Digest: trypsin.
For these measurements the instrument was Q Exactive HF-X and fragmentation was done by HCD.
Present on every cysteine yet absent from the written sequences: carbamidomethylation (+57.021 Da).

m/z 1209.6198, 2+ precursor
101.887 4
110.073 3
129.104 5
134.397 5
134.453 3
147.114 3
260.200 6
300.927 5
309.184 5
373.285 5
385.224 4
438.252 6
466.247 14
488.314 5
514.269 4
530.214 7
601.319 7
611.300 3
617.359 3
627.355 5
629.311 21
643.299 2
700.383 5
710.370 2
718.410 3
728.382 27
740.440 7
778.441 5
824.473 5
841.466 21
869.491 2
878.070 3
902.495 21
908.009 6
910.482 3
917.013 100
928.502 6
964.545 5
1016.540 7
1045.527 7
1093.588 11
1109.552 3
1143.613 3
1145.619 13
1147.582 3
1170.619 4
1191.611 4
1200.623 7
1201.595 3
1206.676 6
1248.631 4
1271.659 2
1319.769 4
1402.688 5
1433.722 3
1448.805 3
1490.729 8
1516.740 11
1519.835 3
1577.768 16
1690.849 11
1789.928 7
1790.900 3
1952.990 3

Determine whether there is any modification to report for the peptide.
No, there is none to report.

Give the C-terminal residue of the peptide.
Lysine, i.e. K.

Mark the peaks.
imm. H = 110.073 | y1-H2O+ = 129.104 | y1+ = 147.114 | y2+ = 260.200 | y3+ = 373.285 | a5+ = 438.252 | b5+ = 466.247 | y4+ = 488.314 | internal PSTED = 530.214 | a6+ = 601.319 | b6-H2O+ = 611.300 | y5+ = 617.359 | b6+ = 629.311 | internal PSTEDI = 643.299 | a7+ = 700.383 | b7-H2O+ = 710.370 | y6+ = 718.410 | b7+ = 728.382 | b8+ = 841.466 | y8+ = 902.495 | b9-H2O+ = 910.482 | b9+ = 928.502 | y9+ = 1016.540 | y19++ = 1045.527 | y21++ = 1109.552 | y10+ = 1147.582 | prec-H2O++ = 1200.623 | y11+ = 1248.631 | b13+ = 1271.659 | b14+ = 1402.688 | y13+ = 1433.722 | y14+ = 1490.729 | b15+ = 1516.740 | y15+ = 1577.768 | y16+ = 1690.849 | y17+ = 1789.928 | y18+ = 1952.990

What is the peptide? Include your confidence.
SLGAHYVISGGQTMNPSTEDILK
Estimated confidence: high, 99%
Other possibilities: none in contention

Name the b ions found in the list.
b5, b6, b7, b8, b9, b13, b14 and b15.

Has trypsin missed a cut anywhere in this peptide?
No.

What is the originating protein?
DAK2 domain-containing protein (RAK27_17205, A0AAW9K3M9, Carnobacterium maltaromaticum), residues 357 to 379.